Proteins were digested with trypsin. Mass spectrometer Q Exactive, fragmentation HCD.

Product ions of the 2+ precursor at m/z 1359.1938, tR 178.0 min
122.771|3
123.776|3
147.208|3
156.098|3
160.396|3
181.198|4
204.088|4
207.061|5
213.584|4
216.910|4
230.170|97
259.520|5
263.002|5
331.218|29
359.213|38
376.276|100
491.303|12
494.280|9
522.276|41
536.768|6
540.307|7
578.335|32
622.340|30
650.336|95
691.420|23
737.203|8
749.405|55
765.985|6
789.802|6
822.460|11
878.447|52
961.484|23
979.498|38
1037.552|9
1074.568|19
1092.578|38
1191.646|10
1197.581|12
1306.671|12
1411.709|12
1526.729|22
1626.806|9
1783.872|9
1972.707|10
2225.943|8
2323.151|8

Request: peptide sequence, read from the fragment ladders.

Precursor m/z 1359.1938, charge 2+, neutral mass 2716.373 Da.

y ladder as read from the C-terminus, with water plus a proton (19.018) as the base:
y1 376.276: +357.258 = K(+229.16)
y2 491.303: +115.027 = D
y3 578.335: +87.032 = S
y4 691.420: +113.085 = L/I
y5 822.460: +131.040 = M
y7 1037.552: +215.092 = a gap that may be N + T, or Q + S (this step gives no order)
y8 1197.581: +160.029 = C(+57.02)
y10 1411.709: +214.128 = a gap that may be L/I + T (this step gives no order)
y11 1526.729: +115.020 = D
From the final y ion to the whole peptide (MH+): 1190.65 = a gap, not read here

Beginning at a proton (1.007), read the b ions from the N-terminus:
b1 359.213: +358.206 = E with the terminal +229.16
b2 522.276: +163.063 = Y
b3 650.336: +128.060 = Q
b4 749.405: +99.069 = V
b5 878.447: +129.042 = E
b6 979.498: +101.051 = T
b7 1092.578: +113.080 = L/I
b8 1191.646: +99.068 = V
b9 1306.671: +115.025 = D

These steps get as far as [TMT6plex]-EYQVETLVD<214.128>C[Carbamidomethyl]<215.092>MLSDK[TMT6plex], leaving the gaps open. Any L could be I.

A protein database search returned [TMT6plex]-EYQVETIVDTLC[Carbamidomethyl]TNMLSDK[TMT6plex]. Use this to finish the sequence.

TL weighs 214.132, for the gap of 214.128.
TN weighs 215.091, for the gap of 215.092.
Whole peptide: calculated 2716.371 Da, measured 2716.373.

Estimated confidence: 0.99
Peaks accounted for:
y_1+	376.276
intact tag	230.170
b_3+	650.336
b_4+	749.405
b_5+	878.447
b_2+	522.276
b_1+	359.213
b_7+	1092.578
b_6+	979.498
y_3+	578.335
a_3+	622.340
a_1+	331.218
y_4+	691.420
b_6-H2O+	961.484
y_11+	1526.729
b_7-H2O+	1074.568
y_8+	1197.581
y_10+	1411.709
b_9+	1306.671
y_2+	491.303
y_5+	822.460
b_8+	1191.646
y_7+	1037.552
a_2+	494.280